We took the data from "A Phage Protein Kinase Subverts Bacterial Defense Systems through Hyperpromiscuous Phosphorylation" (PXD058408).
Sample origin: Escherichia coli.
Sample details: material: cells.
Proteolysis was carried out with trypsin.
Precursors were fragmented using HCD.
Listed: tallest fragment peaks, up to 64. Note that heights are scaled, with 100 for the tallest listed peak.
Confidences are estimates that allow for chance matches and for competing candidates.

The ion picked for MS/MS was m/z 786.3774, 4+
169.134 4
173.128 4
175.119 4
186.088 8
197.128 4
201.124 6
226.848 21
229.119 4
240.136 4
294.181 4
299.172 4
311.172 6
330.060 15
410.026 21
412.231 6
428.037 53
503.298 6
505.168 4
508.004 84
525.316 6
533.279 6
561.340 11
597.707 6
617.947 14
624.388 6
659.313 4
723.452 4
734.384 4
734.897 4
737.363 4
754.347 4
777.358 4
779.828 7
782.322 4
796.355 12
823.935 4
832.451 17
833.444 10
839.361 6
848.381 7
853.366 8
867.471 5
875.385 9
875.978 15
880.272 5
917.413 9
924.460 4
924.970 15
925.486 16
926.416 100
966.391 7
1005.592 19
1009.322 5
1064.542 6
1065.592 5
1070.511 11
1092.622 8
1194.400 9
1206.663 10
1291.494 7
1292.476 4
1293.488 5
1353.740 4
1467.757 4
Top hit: AC[+305.0682]EEAAEGQVVSPVNFNSPGQVVIAGHK
Confidence: probable, 85%
Close rivals: n/a
Mods: glutathionylation on C2 | Formula: C132H208N38O47S2 | Calculated monoisotopic mass: 3141.4495 Da | Precursor mass error: +9.8 ppm | Protein match: Malonyl CoA-acyl carrier protein transacylase (fabD, Q8X8I7) | Location: 146-173 | Stretches of unproven order: A1-A6, G8-Q9, P13-V14, P19-Q21, A25-K28
Assigned peaks: internal PVN at 311.17 | y4 at 412.23 | y10 2+ at 503.30 | y5 at 525.32 | y6 at 624.39 | internal PVNFNS at 659.31 | y7 at 723.45 | y14 2+ at 734.38 | y16-NH3 2+ at 823.94 | y16 2+ at 832.45 | y17 2+ at 875.98 | b6 at 880.27 | y18 2+ at 925.49 | y10 at 1005.59 | b7 at 1009.32 | y11 at 1092.62 | b9 at 1194.40 | y12 at 1206.66 | b10 at 1293.49 | y13 at 1353.74 | y14 at 1467.76